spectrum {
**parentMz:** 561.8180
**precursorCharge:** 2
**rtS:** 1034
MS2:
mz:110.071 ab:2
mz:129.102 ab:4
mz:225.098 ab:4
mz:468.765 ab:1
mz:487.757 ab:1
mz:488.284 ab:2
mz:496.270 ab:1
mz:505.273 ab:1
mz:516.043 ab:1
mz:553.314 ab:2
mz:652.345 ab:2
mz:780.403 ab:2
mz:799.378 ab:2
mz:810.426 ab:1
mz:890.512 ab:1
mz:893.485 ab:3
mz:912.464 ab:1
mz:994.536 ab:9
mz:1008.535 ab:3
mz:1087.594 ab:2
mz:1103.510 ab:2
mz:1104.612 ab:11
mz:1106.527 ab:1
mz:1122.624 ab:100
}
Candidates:
1) KTLQKRDSF (0.90)
Calculated monoisotopic mass: 1121.6193 Da
Precursor error: +1.9 ppm
Cleavages seen: 4 of 8
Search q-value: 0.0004
Protein match: Serine/threonine-protein kinase 10 (STK10, O94804)
Position in protein: 184-192
Organism: Homo sapiens
Measured neutral mass: 1121.621 Da
Residues the ladder does not order: K5-F9
Peak assignments: 652.345 y5; 780.403 y6; 893.485 y7; 994.536 y8; 553.314 parent-NH3^2+; 1122.624 parent

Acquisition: The origin of the sample is Homo sapiens. Recorded for this sample: material: primary tumor tissue (colon); clinical group: colorectal adenocarcinoma; extract: HLA class I peptides (W6/32 immunoprecipitation). Undigested sample; no protease applied. Acquired on Orbitrap Ascend.